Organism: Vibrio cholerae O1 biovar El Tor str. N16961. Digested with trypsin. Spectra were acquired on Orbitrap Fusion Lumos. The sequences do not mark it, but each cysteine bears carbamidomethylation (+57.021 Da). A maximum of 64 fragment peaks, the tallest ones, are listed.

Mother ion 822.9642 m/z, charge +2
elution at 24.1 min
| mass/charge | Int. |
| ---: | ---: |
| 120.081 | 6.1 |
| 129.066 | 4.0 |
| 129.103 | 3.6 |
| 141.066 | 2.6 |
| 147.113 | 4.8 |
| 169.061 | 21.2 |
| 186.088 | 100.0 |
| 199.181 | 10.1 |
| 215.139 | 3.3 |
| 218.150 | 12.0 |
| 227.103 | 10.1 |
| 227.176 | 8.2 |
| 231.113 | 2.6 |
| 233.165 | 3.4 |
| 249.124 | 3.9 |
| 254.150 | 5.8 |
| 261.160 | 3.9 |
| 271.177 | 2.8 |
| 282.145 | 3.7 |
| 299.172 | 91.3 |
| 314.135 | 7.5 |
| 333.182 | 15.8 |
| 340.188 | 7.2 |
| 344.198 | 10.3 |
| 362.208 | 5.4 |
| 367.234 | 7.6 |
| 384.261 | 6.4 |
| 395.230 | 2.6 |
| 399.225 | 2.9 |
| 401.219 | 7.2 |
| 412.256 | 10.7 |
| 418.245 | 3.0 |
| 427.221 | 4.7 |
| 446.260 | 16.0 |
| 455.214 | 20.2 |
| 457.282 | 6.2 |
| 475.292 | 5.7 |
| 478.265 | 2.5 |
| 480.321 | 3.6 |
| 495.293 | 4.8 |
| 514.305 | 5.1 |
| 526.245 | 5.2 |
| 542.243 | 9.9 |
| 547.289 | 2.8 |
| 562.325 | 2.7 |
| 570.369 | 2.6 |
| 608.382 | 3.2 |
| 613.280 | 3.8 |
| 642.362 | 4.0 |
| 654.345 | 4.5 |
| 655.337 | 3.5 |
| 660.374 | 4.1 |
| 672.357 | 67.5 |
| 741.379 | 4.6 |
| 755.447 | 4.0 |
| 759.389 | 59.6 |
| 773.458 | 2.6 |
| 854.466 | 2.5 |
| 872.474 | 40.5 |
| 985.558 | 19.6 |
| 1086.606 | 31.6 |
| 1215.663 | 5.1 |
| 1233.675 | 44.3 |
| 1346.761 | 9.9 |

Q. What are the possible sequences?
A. GQLIFTLLSPEIDAK
Match probability: 99%

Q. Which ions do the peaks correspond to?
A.
- 186.088: b2
- 299.172: b3
- 672.357: y6
- 759.389: y7
- 1233.675: y11
- 872.474: y8
- 1086.606: y10
- 169.061: b2-NH3
- 455.214: internal PEID
- 985.558: y9
- 446.260: y4
- 218.150: y2
- 412.256: b4
- 344.198: internal IFT-H2O
- 199.181: internal LI-CO
- 227.103: internal PE
- 1346.761: y12
- 227.176: internal LI
- 314.135: internal SPE
- 340.188: internal PEI
- 384.261: a4
- 120.081: imm F
- 475.292: internal LIFT
- 362.208: internal IFT
- 1215.663: y11-H2O
- 147.113: y1
- 427.221: internal LSPE
- 741.379: y7-H2O
- 654.345: y6-H2O
- 660.374: b6
- 755.447: b7-H2O
- 642.362: b6-H2O
- 261.160: internal IF
- 249.124: internal FT
- 282.145: b3-NH3
- 129.103: y1-H2O
- 655.337: y6-NH3
- 233.165: internal IF-CO
- 215.139: internal TL
- 271.177: a3
- 395.230: b4-NH3
- 773.458: b7
- 231.113: internal FT-H2O
- 854.466: y8-H2O

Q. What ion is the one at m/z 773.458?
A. m/z 773.458: b7, the first 7 residues (GQLIFTL), charge 1+.